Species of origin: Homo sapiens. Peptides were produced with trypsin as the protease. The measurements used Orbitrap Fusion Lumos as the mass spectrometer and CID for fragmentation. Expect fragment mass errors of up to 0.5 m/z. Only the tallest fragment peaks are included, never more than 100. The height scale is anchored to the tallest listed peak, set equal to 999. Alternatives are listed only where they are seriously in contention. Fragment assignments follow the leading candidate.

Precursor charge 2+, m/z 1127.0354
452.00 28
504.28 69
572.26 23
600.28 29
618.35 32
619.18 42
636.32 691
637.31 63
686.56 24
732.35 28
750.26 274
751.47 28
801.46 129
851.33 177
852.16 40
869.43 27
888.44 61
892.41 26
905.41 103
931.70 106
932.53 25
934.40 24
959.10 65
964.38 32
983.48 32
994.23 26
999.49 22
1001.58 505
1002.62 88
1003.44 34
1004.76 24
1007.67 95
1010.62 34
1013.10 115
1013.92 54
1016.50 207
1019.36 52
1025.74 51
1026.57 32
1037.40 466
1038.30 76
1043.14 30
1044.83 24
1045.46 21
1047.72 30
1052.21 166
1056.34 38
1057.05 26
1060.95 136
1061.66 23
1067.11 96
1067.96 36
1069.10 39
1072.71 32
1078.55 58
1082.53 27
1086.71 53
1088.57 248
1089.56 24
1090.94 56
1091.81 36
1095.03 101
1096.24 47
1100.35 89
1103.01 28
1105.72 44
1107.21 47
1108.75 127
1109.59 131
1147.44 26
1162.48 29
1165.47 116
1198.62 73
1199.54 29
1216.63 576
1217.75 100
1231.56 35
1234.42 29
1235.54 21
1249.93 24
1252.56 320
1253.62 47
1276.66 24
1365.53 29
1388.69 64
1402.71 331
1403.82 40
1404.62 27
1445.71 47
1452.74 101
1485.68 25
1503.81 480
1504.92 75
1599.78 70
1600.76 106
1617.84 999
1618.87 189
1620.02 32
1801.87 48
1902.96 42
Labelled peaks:
1617.84 → b12
636.32 → y6
1216.63 → b9
1001.58 → b7
1503.81 → b11
1037.40 → y9
1402.71 → b10
1252.56 → y11
750.26 → y7
1088.57 → b8
1618.87 → b12 M+1
851.33 → y8
801.46 → b5
1165.47 → y10
1600.76 → b12-NH3
1452.74 → y13
1217.75 → b9 M+1
1002.62 → b7 M+1
1038.30 → y9 M+1
1504.92 → b11 M+1
1198.62 → b9-H2O
1599.78 → b12-H2O
637.31 → y6 M+1
888.44 → b6
1019.36 → y9-H2O
1801.87 → b14
1253.62 → y11 M+1
619.18 → y6-NH3
1902.96 → b15
1403.82 → b10 M+1
852.16 → y8 M+1
983.48 → b7-H2O
618.35 → y6-H2O
1365.53 → y12
732.35 → y7-H2O
1147.44 → y10-H2O
1485.68 → b11-H2O
1089.56 → b8 M+1
Match: [TMT6plex]-QLNSESLSQWTNPSTM[Oxidation]AN
Est. probability: 95%
Modifications: a TMT 6/10/11-plex tag on the N-terminus and oxidation on M16; Chemical formula: C91[13C]4H150N25[15N]O35S; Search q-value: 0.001; Residues the ladder does not order: Q1-E5, P13-S14, M16-N18